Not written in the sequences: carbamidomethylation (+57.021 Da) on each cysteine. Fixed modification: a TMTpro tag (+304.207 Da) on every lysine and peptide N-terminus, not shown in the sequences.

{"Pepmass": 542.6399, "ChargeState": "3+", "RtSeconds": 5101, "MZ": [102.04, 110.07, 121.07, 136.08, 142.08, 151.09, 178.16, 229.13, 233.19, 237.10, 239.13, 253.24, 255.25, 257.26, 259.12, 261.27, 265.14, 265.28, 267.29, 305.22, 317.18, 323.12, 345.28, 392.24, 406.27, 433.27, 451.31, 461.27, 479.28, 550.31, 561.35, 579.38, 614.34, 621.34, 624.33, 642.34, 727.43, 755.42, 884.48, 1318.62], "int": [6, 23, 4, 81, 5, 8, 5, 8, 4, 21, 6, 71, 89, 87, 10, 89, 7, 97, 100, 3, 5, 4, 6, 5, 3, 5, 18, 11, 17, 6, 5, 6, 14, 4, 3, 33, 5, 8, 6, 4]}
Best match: SSYLEYQK - very strong
PTMs: only the fixed ones
Molecular formula: C62[13C]14H118N12[15N]4O22
Precursor mass error: +1.3 ppm
Explained intensity: 21%
Protein: Structural maintenance of chromosomes protein (Smc2, A0A9J7JAN7)
Neutral mass: 1624.898 Da
Order taken from the database: Q7-K8
Peak identities: y2 +QK (579.38), b1 +S (392.24), b2 +S (479.28), b3 +Y (642.34), b4 +L (755.42), b5 +E (884.48), b2-H2O (461.27), b3-H2O (624.33), a3 (614.34), a4 (727.43), Y immonium (136.08), cleaved tag (305.22)

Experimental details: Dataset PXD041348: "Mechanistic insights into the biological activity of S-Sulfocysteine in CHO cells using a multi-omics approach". The origin of the sample is Cricetulus griseus. Conditions of this sample: run type: fraction series; strain: CHO-K1 GS; material: cells; extract: tryptic peptides, high pH reversed-phase fraction; fraction: fraction 3. Proteolysis was carried out with trypsin. For these measurements the instrument was timsTOF Pro.